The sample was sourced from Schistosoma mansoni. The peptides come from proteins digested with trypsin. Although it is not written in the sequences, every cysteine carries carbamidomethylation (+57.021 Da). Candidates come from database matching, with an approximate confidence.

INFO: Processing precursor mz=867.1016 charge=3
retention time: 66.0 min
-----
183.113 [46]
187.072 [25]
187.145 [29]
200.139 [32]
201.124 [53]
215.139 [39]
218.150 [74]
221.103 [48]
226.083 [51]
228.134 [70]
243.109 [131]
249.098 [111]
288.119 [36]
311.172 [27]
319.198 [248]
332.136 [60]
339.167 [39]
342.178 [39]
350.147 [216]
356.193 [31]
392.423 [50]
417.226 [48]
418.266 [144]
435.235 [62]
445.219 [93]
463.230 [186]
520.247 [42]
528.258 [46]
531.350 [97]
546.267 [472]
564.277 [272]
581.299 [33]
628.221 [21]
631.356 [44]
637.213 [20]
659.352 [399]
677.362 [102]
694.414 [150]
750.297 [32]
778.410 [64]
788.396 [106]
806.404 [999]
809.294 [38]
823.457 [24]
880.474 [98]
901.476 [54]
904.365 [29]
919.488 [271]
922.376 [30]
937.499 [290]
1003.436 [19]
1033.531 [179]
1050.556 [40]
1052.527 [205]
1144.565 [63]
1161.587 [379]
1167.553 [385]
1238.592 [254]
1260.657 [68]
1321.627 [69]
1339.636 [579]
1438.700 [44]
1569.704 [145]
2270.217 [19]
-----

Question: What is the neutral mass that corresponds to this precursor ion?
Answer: 2598.283 Da = 3 × (m/z − 1.00728).

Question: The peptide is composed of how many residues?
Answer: Residue count: 24.

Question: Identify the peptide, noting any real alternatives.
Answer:
1. [Gln->pyro-Glu]-QHTLTLEINQVTADDGGEYLVTAK (99%)

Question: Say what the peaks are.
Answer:
- y2 +AK, 218.150
- y3 +T, 319.198
- y4 +V, 418.266
- y5 +L, 531.350
- y6 +Y, 694.414
- y7 +E, 823.457
- y8 +G, 880.474
- y9 +G, 937.499
- y10 +D, 1052.527
- y11 +D, 1167.553
- y12 +A, 1238.592
- y13 +T, 1339.636
- y14 +V, 1438.700
- b2 +[Gln->pyro-Glu]-QH, 249.098
- b3 +T, 350.147
- b4 +L, 463.230
- b5 +T, 564.277
- b6 +L, 677.362
- b7 +E, 806.404
- b8 +I, 919.488
- b9 +N, 1033.531
- b10 +Q, 1161.587
- b10 2+, 581.299
- b11 +V, 1260.657
- y2-H2O, 200.139
- y2-NH3, 201.124
- y13-H2O, 1321.627
- b3-H2O, 332.136
- b4-H2O, 445.219
- b5-H2O, 546.267
- b6-H2O, 659.352
- b7-H2O, 788.396
- b8-H2O, 901.476
- b10-NH3, 1144.565
- a2, 221.103
- a4, 435.235
- a7, 778.410
- int. AD, 187.072
- int. TL-CO, 187.145
- int. TL, 215.139
- int. IN, 228.134
- int. NQ, 243.109
- int. TAD, 288.119
- int. NQV, 342.178
- int. INQ, 356.193